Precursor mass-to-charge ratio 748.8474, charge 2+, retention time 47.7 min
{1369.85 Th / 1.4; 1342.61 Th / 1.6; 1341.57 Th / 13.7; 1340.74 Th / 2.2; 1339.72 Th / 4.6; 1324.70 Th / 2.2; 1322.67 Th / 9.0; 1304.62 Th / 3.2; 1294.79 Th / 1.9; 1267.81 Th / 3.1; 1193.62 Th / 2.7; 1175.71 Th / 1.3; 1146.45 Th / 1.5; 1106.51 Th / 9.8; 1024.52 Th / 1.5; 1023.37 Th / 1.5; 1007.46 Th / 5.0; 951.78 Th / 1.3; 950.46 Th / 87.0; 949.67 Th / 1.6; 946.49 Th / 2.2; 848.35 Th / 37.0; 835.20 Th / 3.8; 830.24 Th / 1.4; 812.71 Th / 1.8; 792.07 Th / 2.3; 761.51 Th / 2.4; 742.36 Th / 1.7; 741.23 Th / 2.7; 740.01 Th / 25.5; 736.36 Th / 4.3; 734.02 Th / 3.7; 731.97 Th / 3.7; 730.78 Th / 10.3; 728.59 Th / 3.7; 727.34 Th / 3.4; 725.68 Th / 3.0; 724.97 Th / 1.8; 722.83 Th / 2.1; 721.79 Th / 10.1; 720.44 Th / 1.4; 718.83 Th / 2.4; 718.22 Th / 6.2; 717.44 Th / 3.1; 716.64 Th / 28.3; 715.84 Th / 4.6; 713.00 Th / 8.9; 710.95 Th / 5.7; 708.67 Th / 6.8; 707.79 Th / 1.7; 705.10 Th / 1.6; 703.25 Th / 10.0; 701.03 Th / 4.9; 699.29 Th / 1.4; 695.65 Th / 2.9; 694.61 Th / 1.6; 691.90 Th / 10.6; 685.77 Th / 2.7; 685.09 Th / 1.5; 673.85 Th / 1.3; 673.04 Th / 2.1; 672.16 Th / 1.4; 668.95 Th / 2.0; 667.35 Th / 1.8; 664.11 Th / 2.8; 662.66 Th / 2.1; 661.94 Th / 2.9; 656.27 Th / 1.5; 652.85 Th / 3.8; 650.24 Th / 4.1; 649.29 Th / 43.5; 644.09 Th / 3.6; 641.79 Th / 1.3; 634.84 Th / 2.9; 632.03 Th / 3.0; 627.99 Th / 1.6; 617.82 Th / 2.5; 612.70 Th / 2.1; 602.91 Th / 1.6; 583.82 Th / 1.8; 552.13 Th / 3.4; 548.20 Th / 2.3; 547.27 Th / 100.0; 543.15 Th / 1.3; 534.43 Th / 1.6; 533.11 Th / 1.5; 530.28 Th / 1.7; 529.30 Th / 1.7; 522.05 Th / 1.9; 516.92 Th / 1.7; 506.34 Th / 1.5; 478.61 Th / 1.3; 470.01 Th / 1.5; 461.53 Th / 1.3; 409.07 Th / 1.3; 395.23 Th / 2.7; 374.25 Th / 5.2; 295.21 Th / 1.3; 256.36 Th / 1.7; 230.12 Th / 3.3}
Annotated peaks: 547.27 -> y(5), 761.51 -> y(7), 848.35 -> y(8), 374.25 -> b(2), 649.29 -> b(4), 736.36 -> b(5), 950.46 -> b(7), 1007.46 -> b(8), 1106.51 -> b(9), 1193.62 -> b(10), 1322.67 -> b(11), 946.49 -> y(9)-NH3, 1304.62 -> b(11)-H2O, 740.01 -> prec-H2O++, 548.20 -> y(5) 13C, 650.24 -> b(4) 13C
Suggested sequence: (tmt)-GSC(cam)DSVDGVSER, probability 99%
Precursor error: +1.8 ppm | Bond coverage: 8 of 11 | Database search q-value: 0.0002 | Protein match: DNA-directed RNA polymerase subunit (PAPYR_1199, A0ABQ8UWU1) | Location: 1395-1406 | Protein's organism: Paratrimastix pyriformis | Order taken from the database: G1-S2, C3-D4, V6-D7

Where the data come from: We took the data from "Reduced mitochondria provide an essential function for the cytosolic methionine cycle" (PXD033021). The analysed material came from Paratrimastix pyriformis. Enzyme: trypsin. Instrument: Orbitrap Fusion; fragmentation: CID. Fragment tolerance: 0.5 m/z.